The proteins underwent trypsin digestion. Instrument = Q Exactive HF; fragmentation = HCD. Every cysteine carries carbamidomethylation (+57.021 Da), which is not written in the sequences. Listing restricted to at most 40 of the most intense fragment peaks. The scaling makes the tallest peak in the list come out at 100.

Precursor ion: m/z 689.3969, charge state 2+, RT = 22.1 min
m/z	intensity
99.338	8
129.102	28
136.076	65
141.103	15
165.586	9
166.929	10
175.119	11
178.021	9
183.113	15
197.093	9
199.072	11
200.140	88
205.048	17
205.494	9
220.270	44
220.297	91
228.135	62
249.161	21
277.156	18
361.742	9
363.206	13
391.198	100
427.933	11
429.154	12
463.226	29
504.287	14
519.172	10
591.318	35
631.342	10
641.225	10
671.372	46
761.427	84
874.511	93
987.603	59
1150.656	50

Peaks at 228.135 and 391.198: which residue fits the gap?
A residue mass of 163.063, that of tyrosine (Y), matches the observed gap of 163.063.

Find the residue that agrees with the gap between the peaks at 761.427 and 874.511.
A residue mass of 113.084, that of leucine or isoleucine (L/I), matches the observed gap of 113.084.

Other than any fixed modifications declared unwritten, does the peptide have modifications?
No, nothing to report.

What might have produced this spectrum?
NLYIIAVKGSGSR
Assignment confidence: 99%

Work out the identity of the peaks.
imm(Y) 136.076
y1 175.119
a2 200.140
b2 228.135
LY-CO internal 249.161
LY internal 277.156
a3 363.206
b3 391.198
y5 463.226
b4 504.287
y6 591.318
b6-NH3 671.372
y8 761.427
y9 874.511
y10 987.603
y11 1150.656

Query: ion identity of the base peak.
m/z 391.198 is identified as b3, representing the first 3 residues (NLY), charge 1+.

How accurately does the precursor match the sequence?
Taking 689.3961 as the calculated m/z, the error equals +1.2 ppm.

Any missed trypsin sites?
Yes; the enzyme missed 1, after K8.

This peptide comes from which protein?
Large ribosomal subunit protein uL14A (RPL23A, P0CX41), residues 33 to 45.